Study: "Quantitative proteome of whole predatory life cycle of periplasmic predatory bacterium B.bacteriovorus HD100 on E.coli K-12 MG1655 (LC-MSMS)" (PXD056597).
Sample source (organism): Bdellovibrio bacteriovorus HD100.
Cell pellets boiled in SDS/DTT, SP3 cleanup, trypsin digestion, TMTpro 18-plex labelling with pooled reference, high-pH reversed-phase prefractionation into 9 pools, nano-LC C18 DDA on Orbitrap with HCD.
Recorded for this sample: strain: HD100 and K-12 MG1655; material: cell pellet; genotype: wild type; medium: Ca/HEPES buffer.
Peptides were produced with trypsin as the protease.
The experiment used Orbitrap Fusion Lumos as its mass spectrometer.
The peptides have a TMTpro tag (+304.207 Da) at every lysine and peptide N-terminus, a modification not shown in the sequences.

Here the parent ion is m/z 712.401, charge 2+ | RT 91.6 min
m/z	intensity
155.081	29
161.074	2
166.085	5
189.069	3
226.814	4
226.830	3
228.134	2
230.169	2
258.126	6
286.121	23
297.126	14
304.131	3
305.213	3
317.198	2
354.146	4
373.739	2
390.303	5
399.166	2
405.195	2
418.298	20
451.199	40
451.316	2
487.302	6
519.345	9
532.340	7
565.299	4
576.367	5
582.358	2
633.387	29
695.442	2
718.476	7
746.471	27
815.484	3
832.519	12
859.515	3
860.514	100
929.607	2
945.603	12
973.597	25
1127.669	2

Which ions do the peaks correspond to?
y1 166.09
y2 297.13
y3 354.15
y4 451.20
b1 418.30
b2 519.35
b3 576.37
b4 633.39
b5 746.47
b6 860.51
b7 973.60
b9 1127.67
a1 390.30
a5 718.48
a6 832.52
a7 945.60
int(PG) 155.08
int(GM-CO) 161.07
int(GM) 189.07
int(LN) 228.13
int(PGM) 286.12
intact tag 305.21

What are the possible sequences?
ITGGLNIPGMF 99%

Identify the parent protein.
Nucleoid-associated protein Bd3732 (Bd3732, Q6MH31), residues 97 to 107.

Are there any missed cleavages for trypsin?
Count: 0.

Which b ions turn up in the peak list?
b1, b2, b3, b4, b5, b6, b7 and b9.